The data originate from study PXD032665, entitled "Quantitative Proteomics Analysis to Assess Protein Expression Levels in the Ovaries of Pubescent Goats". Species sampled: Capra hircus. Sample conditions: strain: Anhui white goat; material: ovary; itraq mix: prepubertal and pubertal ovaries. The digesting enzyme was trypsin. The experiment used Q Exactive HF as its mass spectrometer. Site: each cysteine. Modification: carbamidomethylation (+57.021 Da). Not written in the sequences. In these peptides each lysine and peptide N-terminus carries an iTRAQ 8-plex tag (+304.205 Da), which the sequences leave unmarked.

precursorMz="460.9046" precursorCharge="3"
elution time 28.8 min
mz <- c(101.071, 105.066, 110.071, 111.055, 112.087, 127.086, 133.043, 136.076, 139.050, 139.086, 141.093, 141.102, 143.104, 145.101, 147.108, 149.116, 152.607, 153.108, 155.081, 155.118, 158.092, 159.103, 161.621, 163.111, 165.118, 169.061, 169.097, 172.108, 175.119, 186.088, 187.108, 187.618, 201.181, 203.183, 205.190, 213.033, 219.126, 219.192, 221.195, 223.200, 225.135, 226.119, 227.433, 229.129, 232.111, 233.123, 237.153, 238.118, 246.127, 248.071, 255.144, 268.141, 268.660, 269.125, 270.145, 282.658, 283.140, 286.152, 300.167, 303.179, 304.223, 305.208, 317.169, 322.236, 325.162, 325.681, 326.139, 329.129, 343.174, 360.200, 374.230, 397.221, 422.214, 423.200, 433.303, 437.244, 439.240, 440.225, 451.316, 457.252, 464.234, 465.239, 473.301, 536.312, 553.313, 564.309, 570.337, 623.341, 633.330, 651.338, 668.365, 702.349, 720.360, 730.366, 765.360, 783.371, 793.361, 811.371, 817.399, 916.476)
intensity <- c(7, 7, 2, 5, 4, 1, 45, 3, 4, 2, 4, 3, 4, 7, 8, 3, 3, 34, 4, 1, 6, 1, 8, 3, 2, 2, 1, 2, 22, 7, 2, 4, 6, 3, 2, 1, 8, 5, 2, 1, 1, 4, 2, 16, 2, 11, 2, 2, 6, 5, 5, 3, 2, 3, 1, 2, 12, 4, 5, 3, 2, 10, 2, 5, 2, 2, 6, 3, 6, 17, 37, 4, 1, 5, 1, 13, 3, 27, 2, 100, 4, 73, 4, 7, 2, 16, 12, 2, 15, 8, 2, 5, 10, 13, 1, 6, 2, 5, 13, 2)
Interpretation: CVSCLPGQR
Certainty: firm, 99%
Competing matches: none found
Molecular formula: C49[13C]7H97N18[15N]O17S2; Monoisotopic mass: 1379.6956 Da; Intensity explained: 61%; Bonds covered: 8 of 8; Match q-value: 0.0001
Peak identities:
mz,ion
175.119,y1
303.179,y2
360.200,y3
457.252,y4
229.129,y4(2+)
570.337,y5
730.366,y6
817.399,y7
916.476,y8
465.239,b1
564.309,b2
651.338,b3
811.371,b4
158.092,y1-NH3
286.152,y2-NH3
343.174,y3-NH3
439.240,y4-H2O
440.225,y4-NH3
553.313,y5-NH3
633.330,b3-H2O
793.361,b4-H2O
437.244,a1
536.312,a2
623.341,a3
127.086,int. PG-CO
155.081,int. PG
169.097,int. VS-H2O
186.088,int. GQ
187.108,int. VS
248.071,int. SC
283.140,int. PGQ
101.071,imm(Q)
112.087,imm(R-NH3)
133.043,imm(C(cam))